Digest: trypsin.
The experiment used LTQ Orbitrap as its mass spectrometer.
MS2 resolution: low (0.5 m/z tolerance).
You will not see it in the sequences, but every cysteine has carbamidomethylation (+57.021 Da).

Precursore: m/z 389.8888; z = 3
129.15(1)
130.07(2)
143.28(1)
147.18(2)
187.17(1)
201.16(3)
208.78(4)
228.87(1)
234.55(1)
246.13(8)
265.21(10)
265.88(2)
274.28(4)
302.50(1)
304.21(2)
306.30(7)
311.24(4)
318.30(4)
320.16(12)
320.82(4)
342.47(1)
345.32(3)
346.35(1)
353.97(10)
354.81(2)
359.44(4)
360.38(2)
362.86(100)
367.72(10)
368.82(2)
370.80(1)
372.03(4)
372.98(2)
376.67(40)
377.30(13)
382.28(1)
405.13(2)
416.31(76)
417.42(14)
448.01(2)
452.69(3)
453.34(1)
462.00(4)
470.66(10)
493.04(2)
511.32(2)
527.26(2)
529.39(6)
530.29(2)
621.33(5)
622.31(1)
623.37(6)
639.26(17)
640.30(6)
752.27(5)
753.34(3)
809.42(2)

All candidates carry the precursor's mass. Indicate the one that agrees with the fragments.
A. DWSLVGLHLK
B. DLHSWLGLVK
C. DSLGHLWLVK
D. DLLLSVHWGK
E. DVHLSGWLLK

Select B (DLHSWLGLVK). Compare the matched b and y ions: 4 for A, 19 for B, 10 for C, 6 for D and 5 for E.

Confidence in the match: almost certain
Peak assignments: 130.07 -> y1-NH3, 201.16 -> a2, 208.78 -> y4++, 246.13 -> y2, 265.21 -> y5++, 320.16 -> b5++, 367.72 -> b6-H2O++, 376.67 -> b6++, 405.13 -> b7++, 416.31 -> y4, 417.42 -> y4 13C, 452.69 -> b8-H2O++, 470.66 -> y8++, 511.32 -> b9++, 529.39 -> y5, 530.29 -> y5 13C, 621.33 -> b5-H2O, 622.31 -> b5-H2O 13C, 639.26 -> b5, 640.30 -> b5 13C, 752.27 -> b6, 753.34 -> b6 13C, 809.42 -> b7